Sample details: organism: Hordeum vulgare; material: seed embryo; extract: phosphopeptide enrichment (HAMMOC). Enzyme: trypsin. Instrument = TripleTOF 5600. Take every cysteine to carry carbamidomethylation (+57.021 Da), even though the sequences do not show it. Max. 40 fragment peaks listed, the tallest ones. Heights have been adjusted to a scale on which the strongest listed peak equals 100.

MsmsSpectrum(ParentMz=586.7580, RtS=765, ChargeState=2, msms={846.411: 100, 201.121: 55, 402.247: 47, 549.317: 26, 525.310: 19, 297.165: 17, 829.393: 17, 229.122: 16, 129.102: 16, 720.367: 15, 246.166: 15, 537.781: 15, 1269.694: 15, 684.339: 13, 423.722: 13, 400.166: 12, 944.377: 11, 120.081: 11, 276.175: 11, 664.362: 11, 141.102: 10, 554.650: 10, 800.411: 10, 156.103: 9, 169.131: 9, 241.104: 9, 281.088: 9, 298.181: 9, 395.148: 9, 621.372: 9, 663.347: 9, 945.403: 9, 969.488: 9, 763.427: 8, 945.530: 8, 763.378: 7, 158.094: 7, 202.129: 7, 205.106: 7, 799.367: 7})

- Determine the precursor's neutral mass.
  1171.501 Da, found by subtracting 1.00728 from the m/z and multiplying the difference by 2.

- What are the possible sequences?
  DIGS[Phospho]GNFGVAR
Estimated confidence: 0.99

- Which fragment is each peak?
    120.081 Imm-F
  158.094 y1-NH3
  201.121 a2
  229.122 b2
  402.247 y4
  423.722 y9-H3PO4^2+
  549.317 y5
  663.347 y6
  720.367 y7
  829.393 b9-H3PO4
  846.411 y9-H3PO4